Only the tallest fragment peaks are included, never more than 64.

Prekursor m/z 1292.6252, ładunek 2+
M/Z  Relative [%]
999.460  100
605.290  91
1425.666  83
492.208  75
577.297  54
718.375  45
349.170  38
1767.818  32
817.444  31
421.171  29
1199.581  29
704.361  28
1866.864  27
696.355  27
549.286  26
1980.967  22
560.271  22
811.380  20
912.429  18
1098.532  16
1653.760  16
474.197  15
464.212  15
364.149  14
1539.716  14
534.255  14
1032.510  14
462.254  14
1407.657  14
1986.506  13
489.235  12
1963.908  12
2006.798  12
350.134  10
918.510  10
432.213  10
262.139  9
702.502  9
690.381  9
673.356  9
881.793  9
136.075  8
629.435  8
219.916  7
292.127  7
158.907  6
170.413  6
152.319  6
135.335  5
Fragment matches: [(262.139, "y2 +DK"), (349.170, "y3 +S"), (462.254, "y4 +I"), (549.286, "y5 +S"), (696.355, "y6 +F"), (811.380, "y7 +D"), (912.429, "y8 +T"), (999.460, "y9 +S"), (1098.532, "y10 +V"), (1199.581, "y11 +T"), (1425.666, "y13 +PE"), (1539.716, "y14 +N"), (1653.760, "y15 +N"), (1767.818, "y16 +N"), (1866.864, "y17 +V"), (292.127, "b3 +AGY"), (421.171, "b4 +E"), (492.208, "b5 +A"), (605.290, "b6 +I"), (718.375, "b7 +I"), (817.444, "b8 +V"), (1407.657, "y13-H2O"), (474.197, "b5-H2O"), (464.212, "a5"), (577.297, "a6"), (690.381, "a7"), (350.134, "int GYE"), (364.149, "int YEA"), (136.075, "imm(Y)")]
Best hit: AGYEAIIVNNNPETVSTDFSISDK - 99%
Monoisotopic mass: 2583.2340 Da; Precursor error: +0.7 ppm; Bonds covered: 19 of 23; Measured neutral mass: 2583.236 Da

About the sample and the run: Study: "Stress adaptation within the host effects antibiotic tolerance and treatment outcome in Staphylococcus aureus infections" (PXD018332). Biological source: Staphylococcus aureus. Sample details: extract: insoluble protein fraction, trypsin digest. The protein sample was treated with trypsin for digestion. The experiment used Q Exactive as its mass spectrometer.